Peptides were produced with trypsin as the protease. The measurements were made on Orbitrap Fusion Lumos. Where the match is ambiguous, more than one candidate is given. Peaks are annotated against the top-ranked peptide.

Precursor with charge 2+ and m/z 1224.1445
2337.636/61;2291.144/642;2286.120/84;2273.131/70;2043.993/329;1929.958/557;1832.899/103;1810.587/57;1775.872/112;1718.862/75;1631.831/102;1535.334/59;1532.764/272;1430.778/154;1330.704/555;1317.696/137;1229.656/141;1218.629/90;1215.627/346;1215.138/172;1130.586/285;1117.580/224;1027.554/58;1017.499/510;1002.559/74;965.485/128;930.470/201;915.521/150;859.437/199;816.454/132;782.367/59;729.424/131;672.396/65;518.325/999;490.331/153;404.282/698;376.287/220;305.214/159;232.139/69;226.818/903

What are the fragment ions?
y2 = 232.14; intact tag = 305.21; a1 = 376.29; b1 = 404.28; a2 = 490.33; b2 = 518.33; b4 = 672.40; b5 = 729.42; b6 = 816.45; y9 = 859.44; b7 = 915.52; y10 = 930.47; y21++ = 965.49; b8 = 1002.56; y11 = 1017.50; b9 = 1117.58; y12 = 1130.59; p-H2O++ = 1215.14; p-NH3++ = 1215.63; b10 = 1218.63; y13 = 1229.66; b11 = 1317.70; y14 = 1330.70; b12 = 1430.78; y16 = 1532.76; y17 = 1631.83; y18 = 1718.86; y19 = 1775.87; y20 = 1832.90; y21 = 1929.96; y22 = 2043.99; b22 = 2273.13

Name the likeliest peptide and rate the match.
{"(+304.21)-VNPGGSVSDTVISAGGGQSLQGR": "firm"}